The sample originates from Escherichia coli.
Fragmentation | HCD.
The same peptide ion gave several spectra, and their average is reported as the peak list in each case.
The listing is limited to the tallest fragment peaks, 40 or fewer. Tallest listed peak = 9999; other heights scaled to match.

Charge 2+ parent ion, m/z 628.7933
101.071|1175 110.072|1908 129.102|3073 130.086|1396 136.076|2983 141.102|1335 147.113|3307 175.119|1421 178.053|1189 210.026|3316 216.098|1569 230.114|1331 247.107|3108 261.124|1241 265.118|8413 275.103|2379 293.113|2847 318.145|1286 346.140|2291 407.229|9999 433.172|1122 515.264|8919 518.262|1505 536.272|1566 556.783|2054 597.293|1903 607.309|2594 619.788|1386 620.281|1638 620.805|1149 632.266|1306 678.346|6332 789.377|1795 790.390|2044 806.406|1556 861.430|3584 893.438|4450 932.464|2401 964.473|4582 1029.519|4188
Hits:
#1 EYASQAAEPYK | very high
Mods: none
Residues the ladder does not order: E1-Y2, P9-Y10
Fragment annotation:
| m/z | ion |
|---|---|
| 147.11 | y1 |
| 407.23 | y3 |
| 536.27 | y4 |
| 607.31 | y5 |
| 678.35 | y6 |
| 806.41 | y7 |
| 893.44 | y8 |
| 964.47 | y9 |
| 293.11 | b2 |
| 129.10 | y1-H2O |
| 130.09 | y1-NH3 |
| 518.26 | y4-H2O |
| 789.38 | y7-NH3 |
| 275.10 | b2-H2O |
| 346.14 | b3-H2O |
| 433.17 | b4-H2O |
| 632.27 | b6-H2O |
| 265.12 | a2 |
| 619.79 | prec-H2O++ |
| 620.28 | prec-NH3++ |
| 216.10 | internal SQ |
| 261.12 | internal PY |
| 101.07 | immonium Q |
| 136.08 | immonium Y |